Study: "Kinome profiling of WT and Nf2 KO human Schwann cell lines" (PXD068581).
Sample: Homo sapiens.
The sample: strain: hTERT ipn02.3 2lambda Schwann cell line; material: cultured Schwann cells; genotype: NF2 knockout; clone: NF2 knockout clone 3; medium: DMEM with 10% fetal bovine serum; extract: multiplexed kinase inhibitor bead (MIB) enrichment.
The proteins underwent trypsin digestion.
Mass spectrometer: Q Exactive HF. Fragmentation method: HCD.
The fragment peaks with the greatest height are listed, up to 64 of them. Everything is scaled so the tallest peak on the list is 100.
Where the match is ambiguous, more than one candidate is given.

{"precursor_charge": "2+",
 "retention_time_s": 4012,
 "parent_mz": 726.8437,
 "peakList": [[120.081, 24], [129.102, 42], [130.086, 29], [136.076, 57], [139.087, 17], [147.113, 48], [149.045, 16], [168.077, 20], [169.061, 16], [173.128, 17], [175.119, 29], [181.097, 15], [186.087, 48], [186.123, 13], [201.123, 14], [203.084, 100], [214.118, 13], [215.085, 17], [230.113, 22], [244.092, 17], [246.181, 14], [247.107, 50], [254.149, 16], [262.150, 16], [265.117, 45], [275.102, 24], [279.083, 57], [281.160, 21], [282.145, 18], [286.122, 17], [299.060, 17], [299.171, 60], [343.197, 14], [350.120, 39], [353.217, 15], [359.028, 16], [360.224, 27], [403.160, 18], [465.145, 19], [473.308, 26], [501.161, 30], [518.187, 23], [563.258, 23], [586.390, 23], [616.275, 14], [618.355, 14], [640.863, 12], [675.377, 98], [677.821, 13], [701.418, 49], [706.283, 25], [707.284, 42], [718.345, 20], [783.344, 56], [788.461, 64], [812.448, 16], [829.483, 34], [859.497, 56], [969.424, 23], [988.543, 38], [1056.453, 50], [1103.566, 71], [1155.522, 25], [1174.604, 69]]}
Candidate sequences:
  M(+15.99)MADEALGSGLVSR	55%
  MM(+15.99)ADEALGSGLVSR	40%
Protein match: Delta(3,5)-Delta(2,4)-dienoyl-CoA isomerase, mitochondrial (ECH1, Q13011)
Organism: Homo sapiens
Measured neutral mass: 1451.673 Da
Fragment matches for the leading candidate:
y1+: 175.119
y2+: 262.150
y6+: 618.355
y7+: 675.377
y8+: 788.461
y9+: 859.497
y10+: 988.543
y11+: 1103.566
y12+: 1174.604
b2+: 279.083
b3+: 350.120
b4+: 465.145
b2-CH4SO+: 215.085
b3-CH4SO+: 286.122